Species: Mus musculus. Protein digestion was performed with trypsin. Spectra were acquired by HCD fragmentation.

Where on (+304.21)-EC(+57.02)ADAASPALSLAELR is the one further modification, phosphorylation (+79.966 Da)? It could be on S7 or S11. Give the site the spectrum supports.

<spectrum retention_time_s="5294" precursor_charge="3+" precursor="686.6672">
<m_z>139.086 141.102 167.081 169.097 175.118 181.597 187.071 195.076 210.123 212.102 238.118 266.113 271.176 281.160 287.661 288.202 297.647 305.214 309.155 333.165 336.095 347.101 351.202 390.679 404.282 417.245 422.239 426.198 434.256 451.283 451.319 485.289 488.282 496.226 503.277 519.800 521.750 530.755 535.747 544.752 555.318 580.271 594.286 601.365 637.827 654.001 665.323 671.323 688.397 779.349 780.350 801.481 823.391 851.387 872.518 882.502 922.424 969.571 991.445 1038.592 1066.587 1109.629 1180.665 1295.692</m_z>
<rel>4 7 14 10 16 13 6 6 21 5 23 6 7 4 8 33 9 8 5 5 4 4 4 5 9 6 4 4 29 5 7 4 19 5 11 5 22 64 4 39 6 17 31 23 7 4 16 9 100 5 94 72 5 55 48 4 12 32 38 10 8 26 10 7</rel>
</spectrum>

Supporting ion data: y6 at 688.397, y7 at 801.481 and y8 at 872.518. Fit: S7, not S11. The position is S7, as in (+304.21)-EC(+57.02)ADAAS(+79.97)PALSLAELR.

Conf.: 99%
Peaks accounted for: int. PA-CO (141.102), int. PA (169.097), y1 (175.118), int. AD (187.071), y2-NH3 (271.176), y2 (288.202), whole tag (305.214), int. AS(+79.97)P (336.095), int. C(+57.02)AD (347.101), y3 (417.245), b1 (434.256), y9^2+ (485.289), y4 (488.282), y10-H3PO4^2+ (519.800), y11-H3PO4^2+ (555.318), b2 (594.286), y5 (601.365), b3 (665.323), y6 (688.397), b4 (780.350), y7 (801.481), a5 (823.391), b5 (851.387), y8 (872.518), b6 (922.424), y9 (969.571), b7-H3PO4 (991.445), y10-H3PO4 (1038.592), y11-H3PO4 (1109.629), y12-H3PO4 (1180.665), y13-H3PO4 (1295.692)